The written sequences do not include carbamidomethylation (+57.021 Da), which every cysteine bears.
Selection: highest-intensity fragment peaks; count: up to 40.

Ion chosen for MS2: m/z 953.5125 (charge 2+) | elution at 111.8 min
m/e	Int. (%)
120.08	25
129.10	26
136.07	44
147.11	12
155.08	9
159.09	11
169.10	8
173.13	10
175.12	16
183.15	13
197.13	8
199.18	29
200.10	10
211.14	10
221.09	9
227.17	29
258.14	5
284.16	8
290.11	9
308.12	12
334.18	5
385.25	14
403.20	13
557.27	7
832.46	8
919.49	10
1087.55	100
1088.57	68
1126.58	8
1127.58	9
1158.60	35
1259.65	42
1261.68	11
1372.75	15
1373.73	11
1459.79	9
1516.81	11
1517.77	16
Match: LLYGSLTAPASWNFPLR - 99%
Molecular formula: C91H136N22O23
Theoretical neutral mass: 1905.0149 Da
Backbone bonds with an ion: 11 of 16
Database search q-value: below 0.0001
Residues whose order the peaks leave open: P9-A10, W12-F14, P15-L16
Peak labels: 1087.55: y9, 136.07: imm Y, 1259.65: y11, 1158.60: y10, 199.18: a2, 227.17: b2, 120.08: imm F, 175.12: y1, 1372.75: y12, 385.25: y3, 183.15: internal PL-CO, 308.12: internal YGS, 1516.81: y14, 159.09: imm W, 211.14: internal PL, 919.49: y7, 221.09: internal YG, 1459.79: y13, 290.11: internal YGS-H2O, 832.46: y6, 169.10: internal AP, 258.14: internal GSL

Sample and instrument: The sample comes from Rattus norvegicus. The protease here was trypsin. The measurements were made on Q Exactive.